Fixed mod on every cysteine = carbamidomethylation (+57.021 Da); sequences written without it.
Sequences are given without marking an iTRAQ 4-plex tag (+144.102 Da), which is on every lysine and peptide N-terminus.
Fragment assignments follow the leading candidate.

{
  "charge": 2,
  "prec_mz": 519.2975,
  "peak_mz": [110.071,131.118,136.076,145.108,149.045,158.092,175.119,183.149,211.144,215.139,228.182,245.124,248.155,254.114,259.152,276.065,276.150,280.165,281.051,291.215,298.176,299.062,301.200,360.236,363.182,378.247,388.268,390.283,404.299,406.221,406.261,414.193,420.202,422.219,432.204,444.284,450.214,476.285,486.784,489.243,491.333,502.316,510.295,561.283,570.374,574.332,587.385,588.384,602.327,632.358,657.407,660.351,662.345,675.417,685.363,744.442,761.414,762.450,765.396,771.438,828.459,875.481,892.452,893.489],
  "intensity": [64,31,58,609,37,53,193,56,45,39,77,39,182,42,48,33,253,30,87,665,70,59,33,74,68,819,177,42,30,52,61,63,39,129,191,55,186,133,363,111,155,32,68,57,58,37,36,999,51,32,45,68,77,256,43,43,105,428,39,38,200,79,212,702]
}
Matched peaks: y1 +K (291.22) | y2 +S (378.25) | y3 +L (491.33) | y4 +P (588.38) | y5 +S (675.42) | y6 +S (762.45) | b1 +M (276.15) | b2 +S (363.18) | b3 +S (450.21) | b5 +PL (660.35) | y2-18 (360.24) | y4-18 (570.37) | y5-18 (657.41) | y6-18 (744.44) | b3-18 (432.20) | a1 (248.16) | a3 (422.22) | a5 (632.36) | p-18(2+) (510.30) | internal-PL-28 (183.15) | internal-PL (211.14) | internal-SPL-18 (280.17) | internal-SPL (298.18) | tag ion (145.11)
Candidate: MSSPLSK
Confidence: 99%
Modifications: only the fixed ones; Theoretical neutral mass: 1036.5831 Da; Share of listed intensity explained: 60%; Observed mass: 1036.580 Da; Order not fixed by the main ion series: none

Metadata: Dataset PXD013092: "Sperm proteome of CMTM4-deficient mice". Sample from Mus musculus. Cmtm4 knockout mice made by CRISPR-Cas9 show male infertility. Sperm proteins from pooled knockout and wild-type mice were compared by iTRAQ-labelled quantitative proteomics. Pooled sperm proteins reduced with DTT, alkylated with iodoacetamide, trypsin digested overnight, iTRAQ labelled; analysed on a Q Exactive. The sample was digested using trypsin. Measured on Q Exactive.